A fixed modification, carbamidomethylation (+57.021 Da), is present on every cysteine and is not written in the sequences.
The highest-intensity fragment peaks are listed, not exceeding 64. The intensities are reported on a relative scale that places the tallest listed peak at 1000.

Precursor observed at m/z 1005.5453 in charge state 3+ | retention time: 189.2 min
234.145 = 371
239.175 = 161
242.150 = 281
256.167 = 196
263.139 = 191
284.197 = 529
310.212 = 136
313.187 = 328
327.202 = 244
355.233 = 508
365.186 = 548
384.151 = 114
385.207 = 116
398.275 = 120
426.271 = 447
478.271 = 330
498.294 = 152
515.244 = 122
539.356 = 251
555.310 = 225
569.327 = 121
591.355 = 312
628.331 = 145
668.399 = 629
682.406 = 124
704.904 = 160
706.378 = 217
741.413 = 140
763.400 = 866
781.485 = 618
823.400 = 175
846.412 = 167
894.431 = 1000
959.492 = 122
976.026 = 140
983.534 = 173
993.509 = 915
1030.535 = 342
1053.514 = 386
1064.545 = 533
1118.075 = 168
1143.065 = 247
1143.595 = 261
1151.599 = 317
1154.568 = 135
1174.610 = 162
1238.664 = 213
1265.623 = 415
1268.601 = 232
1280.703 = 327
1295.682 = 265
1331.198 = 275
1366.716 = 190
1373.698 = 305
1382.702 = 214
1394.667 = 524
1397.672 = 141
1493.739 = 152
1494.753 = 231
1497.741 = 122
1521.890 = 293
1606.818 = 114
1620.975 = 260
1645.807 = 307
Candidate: VAIAALEILQEEKLVENSAVMGDLLMSK
Chance of being right: 0.99
Could also be: none
Formula: C132H228N32O43S2
Bond coverage: 21 of 27
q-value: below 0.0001
Organism: Caenorhabditis elegans
Neutral mass: 3013.614 Da
Ion assignments: y2 at 234.145 | LQ internal at 242.150 | AIA internal at 256.167 | b3 at 284.197 | AIAA internal at 327.202 | b4 at 355.233 | y3 at 365.186 | AALE internal at 385.207 | a5 at 398.275 | b5 at 426.271 | y4 at 478.271 | QEEK internal at 515.244 | b6 at 539.356 | y5 at 591.355 | b7 at 668.399 | b13^2 at 704.904 | y6 at 706.378 | y7 at 763.400 | b8 at 781.485 | y8 at 894.431 | b18^2 at 976.026 | y9 at 993.509 | y10 at 1064.545 | y11 at 1151.599 | y12 at 1265.623 | b12 at 1280.703 | y13 at 1394.667 | y14 at 1493.739 | y14 M+1 at 1494.753 | b14 at 1521.890 | y15 at 1606.818 | b15 at 1620.975

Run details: Sample species: Caenorhabditis elegans. The peptides come from proteins digested with trypsin. The data come from Q Exactive.